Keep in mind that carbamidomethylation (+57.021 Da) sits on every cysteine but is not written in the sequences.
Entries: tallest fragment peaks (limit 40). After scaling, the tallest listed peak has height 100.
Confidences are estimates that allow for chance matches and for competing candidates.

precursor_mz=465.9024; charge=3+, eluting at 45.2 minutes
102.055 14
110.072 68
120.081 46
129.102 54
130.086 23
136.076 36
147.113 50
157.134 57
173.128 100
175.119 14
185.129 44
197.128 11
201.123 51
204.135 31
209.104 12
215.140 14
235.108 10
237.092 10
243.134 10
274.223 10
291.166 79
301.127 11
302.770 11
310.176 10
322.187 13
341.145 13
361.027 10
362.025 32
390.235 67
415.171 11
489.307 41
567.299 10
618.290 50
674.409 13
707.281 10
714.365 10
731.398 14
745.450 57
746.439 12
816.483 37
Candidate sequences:
- NYHYESLVVSGK: 99%
Modifications: none | Chemical formula: C63H94N16O20 | Mass error: +1.7 ppm | Intensity explained: 41% | Backbone bonds with an ion: 7 of 11 | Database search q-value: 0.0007 | Measured neutral mass: 1394.685 Da
Peak labels: y3 (291.166) | immonium H (110.072) | y4 (390.235) | y1-H2O (129.102) | y1 (147.113) | y5 (489.307) | immonium Y (136.076) | y2 (204.135) | y1-NH3 (130.086) | immonium E (102.055) | b3 (415.171) | b5 (707.281)

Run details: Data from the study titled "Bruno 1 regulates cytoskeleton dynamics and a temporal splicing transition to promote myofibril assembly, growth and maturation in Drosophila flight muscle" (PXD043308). This sample is of Drosophila melanogaster origin. The study examines how the CELF family RNA-binding protein Bruno 1 (Bru1) controls myofibril assembly, growth and maturation and a developmental splicing transition in Drosophila indirect flight muscle. Whole-proteome label-free mass spectrometry compared control (w1118) and bru1 mutant (bru1M2) flight muscle at 72 h after puparium formation and in 1-day adults, with 4 biological replicates per genotype, alongside mRNA-Seq. Conditions of this sample: material: flight muscle. Digested with trypsin. These are HCD spectra acquired on Q Exactive HF.